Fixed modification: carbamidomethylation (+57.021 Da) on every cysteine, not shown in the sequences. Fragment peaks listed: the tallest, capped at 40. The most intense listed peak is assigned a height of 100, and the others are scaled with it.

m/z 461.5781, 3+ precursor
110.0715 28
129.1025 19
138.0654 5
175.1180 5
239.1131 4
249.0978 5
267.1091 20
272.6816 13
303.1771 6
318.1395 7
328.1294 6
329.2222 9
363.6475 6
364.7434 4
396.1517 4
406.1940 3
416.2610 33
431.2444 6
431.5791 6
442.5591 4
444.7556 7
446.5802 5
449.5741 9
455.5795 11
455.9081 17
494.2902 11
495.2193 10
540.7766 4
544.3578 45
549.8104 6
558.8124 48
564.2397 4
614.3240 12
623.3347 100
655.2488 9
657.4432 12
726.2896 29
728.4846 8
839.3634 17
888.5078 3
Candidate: HEEVCAIKIQR [very high, 99%]
Modified residues: only the fixed ones; Molecular formula: C58H99N19O18S; Cleavages seen: 10 of 10; Observed mass: 1381.712 Da
Peak labels:
110.0715 28 imm. H
129.1025 19 n/a
138.0654 5 n/a
175.1180 5 y1
239.1131 4 a2
249.0978 5 b2-H2O
267.1091 20 b2
272.6816 13 y4²⁺
303.1771 6 y2
318.1395 7 n/a
328.1294 6 b5²⁺
329.2222 9 y5²⁺
363.6475 6 b6²⁺
364.7434 4 y6²⁺
396.1517 4 b3
406.1940 3 n/a
416.2610 33 y3
431.2444 6 n/a
431.5791 6 n/a
442.5591 4 n/a
444.7556 7 y7²⁺
446.5802 5 n/a
449.5741 9 n/a
455.5795 11 p-H2O³⁺
455.9081 17 p-NH3³⁺
494.2902 11 y8²⁺
495.2193 10 b4
540.7766 4 b9²⁺
544.3578 45 y4
549.8104 6 y9-H2O²⁺
558.8124 48 y9²⁺
564.2397 4 n/a
614.3240 12 y10-H2O²⁺
623.3347 100 y10²⁺
655.2488 9 b5
657.4432 12 y5
726.2896 29 b6
728.4846 8 y6
839.3634 17 b7
888.5078 3 y7

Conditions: Recorded for this sample: run type: standard. The experiment used HCD for fragmentation. Sample: chemically synthesised peptides.